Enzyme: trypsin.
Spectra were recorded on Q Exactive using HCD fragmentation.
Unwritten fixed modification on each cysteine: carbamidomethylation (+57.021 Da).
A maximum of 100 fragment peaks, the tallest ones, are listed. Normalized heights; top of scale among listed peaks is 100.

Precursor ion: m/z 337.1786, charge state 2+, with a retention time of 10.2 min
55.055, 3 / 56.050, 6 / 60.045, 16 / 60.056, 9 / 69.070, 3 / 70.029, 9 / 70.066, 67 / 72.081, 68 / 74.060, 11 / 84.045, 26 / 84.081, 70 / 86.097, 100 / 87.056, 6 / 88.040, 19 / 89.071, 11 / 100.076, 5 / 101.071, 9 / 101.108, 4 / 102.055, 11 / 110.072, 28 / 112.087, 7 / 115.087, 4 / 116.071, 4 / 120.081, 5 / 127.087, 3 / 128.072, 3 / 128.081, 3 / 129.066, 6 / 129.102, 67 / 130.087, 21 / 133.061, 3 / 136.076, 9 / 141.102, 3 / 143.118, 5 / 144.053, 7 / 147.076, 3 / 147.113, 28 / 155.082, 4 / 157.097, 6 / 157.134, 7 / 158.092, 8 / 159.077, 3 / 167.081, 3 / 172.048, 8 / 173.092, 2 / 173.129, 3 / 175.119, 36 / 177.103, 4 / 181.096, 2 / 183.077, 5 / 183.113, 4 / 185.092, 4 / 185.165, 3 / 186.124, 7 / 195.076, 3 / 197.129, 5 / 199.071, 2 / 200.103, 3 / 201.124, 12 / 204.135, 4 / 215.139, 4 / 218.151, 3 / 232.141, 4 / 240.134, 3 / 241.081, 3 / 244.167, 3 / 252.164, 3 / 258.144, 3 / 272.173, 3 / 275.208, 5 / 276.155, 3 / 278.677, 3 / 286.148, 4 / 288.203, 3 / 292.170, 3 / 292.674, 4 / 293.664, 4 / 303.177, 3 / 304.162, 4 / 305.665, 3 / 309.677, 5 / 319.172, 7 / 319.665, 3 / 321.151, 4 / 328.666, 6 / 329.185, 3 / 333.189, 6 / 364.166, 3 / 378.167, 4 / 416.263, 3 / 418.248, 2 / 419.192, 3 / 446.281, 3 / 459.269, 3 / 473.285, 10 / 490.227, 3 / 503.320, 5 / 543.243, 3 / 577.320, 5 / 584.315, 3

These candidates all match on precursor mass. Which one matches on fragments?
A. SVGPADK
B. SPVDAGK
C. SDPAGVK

B.

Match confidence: 0.95
Peak labels: 147.113 [y1] | 204.135 [y2] | 293.664 [y6(2+)] | 185.092 [b2] | 129.102 [y1-H2O] | 130.087 [y1-NH3] | 186.124 [y2-H2O] | 258.144 [y3-NH3] | 167.081 [b2-H2O] | 60.045 [a1] | 157.097 [a2] | 328.666 [precursor-NH3(2+)] | 70.066 [imm P] | 72.081 [imm V] | 84.081 [imm K-NH3] | 88.040 [imm D] | 101.108 [imm K]